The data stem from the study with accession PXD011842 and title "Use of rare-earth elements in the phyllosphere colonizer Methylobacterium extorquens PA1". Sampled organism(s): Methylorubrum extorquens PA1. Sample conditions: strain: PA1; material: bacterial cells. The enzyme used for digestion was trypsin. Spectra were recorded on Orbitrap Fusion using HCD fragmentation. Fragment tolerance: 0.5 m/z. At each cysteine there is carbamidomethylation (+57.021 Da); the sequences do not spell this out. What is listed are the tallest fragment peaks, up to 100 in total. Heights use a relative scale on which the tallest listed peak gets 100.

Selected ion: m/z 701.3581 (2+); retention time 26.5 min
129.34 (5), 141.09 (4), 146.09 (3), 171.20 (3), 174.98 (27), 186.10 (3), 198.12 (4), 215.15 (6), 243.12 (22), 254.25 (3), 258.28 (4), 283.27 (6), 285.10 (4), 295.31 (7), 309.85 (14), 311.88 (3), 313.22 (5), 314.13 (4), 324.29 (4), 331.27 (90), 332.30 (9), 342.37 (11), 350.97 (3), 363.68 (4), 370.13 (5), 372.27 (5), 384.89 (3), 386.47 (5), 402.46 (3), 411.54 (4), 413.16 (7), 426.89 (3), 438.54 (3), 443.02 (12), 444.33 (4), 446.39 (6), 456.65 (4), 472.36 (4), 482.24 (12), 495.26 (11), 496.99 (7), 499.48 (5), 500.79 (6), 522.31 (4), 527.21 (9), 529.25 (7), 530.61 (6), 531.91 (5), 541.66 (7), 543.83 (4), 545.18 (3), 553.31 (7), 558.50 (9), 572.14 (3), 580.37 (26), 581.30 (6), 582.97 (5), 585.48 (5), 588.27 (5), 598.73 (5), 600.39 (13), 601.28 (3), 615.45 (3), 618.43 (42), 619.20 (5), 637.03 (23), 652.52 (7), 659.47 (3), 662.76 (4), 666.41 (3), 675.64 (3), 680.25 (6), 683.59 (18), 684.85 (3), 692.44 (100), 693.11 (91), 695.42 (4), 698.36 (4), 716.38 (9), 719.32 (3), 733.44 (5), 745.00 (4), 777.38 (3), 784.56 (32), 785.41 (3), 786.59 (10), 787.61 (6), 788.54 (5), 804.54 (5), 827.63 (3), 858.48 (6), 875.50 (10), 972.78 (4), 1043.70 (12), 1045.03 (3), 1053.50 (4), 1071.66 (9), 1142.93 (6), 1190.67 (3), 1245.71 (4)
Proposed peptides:
- ELVANAADATDRR 99%
Elemental formula: C56H96N20O22
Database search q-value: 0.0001
From protein: Chaperone protein HtpG (htpG, A9W1H7)
Position in protein: 35-47
Taxon: Methylorubrum extorquens
Order not fixed by the main ion series: A9-T10
What each peak is:
prec-H2O++: 692.44
y2: 331.27
y5: 618.43
b8: 784.56
y1: 174.98
b6-H2O or y11++: 580.37
y12++: 637.03
b2: 243.12
y5-H2O: 600.39
a11 or y10-NH3: 1043.70
b3: 342.37
y9++: 495.26
y8: 875.50
y7-H2O: 786.59
b11: 1071.66
b5: 527.21
y6-NH3: 716.38
b4: 413.16
y3: 446.39
a2: 215.15
y8-NH3: 858.48
y7-H2O iso1: 787.61
y7: 804.54
y2-H2O: 313.22
y6: 733.44
b3-H2O: 324.29
b11-H2O: 1053.50
b8 iso1: 785.41